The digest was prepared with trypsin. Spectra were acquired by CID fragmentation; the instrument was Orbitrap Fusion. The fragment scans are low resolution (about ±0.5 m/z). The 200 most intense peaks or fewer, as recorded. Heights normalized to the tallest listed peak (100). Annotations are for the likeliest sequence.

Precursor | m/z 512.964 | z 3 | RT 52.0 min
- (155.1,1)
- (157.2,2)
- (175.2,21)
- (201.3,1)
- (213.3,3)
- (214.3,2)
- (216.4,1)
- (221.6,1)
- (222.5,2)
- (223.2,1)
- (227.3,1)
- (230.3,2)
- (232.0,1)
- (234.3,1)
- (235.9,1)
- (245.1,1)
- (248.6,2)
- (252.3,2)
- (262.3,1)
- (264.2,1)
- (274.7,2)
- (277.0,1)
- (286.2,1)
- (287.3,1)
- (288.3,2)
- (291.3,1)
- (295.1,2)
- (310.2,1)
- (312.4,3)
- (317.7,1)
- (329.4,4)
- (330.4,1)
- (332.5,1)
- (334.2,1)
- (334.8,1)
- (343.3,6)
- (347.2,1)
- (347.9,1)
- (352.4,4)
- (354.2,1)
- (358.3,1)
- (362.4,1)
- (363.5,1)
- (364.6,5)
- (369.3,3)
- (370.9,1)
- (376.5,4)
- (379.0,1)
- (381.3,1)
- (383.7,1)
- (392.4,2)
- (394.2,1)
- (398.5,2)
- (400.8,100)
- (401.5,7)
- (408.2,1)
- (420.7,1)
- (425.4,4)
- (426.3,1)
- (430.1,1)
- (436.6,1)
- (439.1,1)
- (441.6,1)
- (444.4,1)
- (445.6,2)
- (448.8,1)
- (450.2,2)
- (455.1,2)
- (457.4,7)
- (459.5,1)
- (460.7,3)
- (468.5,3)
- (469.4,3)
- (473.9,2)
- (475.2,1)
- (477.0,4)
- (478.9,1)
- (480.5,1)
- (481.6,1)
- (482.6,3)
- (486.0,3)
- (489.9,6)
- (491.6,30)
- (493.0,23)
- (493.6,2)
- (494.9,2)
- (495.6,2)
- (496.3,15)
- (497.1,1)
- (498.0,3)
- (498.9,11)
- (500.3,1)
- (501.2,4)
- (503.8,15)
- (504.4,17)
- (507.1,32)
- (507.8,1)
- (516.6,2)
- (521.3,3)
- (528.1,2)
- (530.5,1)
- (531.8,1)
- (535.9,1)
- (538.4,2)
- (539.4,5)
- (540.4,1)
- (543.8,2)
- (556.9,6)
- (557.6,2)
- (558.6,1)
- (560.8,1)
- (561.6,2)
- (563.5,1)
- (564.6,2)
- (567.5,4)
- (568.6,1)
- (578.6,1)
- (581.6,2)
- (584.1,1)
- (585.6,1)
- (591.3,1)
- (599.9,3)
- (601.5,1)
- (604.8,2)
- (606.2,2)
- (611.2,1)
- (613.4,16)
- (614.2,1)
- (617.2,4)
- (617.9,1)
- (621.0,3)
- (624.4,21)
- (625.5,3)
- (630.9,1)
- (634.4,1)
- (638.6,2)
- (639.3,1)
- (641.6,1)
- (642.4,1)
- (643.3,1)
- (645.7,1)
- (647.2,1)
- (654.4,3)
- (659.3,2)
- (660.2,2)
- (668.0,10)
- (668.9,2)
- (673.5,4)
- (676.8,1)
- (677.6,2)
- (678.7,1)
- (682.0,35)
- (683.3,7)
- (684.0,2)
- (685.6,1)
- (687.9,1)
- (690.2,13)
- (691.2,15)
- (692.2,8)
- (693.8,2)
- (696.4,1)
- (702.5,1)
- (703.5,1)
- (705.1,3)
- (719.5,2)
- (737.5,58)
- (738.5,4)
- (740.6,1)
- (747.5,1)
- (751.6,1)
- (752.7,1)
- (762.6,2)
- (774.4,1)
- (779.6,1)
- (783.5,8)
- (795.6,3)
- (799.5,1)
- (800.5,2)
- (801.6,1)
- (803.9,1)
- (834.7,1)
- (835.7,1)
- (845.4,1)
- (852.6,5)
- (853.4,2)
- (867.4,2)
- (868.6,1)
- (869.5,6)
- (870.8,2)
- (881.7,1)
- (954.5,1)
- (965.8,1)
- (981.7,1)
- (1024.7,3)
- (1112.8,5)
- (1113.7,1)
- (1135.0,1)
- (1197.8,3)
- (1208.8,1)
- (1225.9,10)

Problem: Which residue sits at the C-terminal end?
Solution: Arginine, R.

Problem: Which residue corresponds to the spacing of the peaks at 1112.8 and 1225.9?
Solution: Subtraction gives 113.1, which matches the residue mass of leucine or isoleucine (L/I) (113.1).

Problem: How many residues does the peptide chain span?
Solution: Residues: 12.

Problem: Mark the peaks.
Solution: 400.8 is b5++; 737.5 is y7; 682.0 is b11++; 507.1 is precursor-H2O+++; 491.6 is y9++; 624.4 is y6; 175.2 is y1; 613.4 is b10++; 496.3 is y4; 1225.9 is b10; 783.5 is b5-NH3; 457.4 is b6++; 556.9 is b9++; 1112.8 is b9; 852.6 is y8; 738.5 is y7 iso1; 567.5 is y5; 312.4 is y2; 625.5 is y6 iso1; 521.3 is b8++; 486.0 is b7++; 853.4 is y8 iso1; 800.5 is b5; 568.6 is y5 iso1; 1113.7 is b9 iso1; 497.1 is y4 iso1; 801.6 is b5 iso1

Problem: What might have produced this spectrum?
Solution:
- [TMT6plex]-GRLEDLGAALHR | high, 99%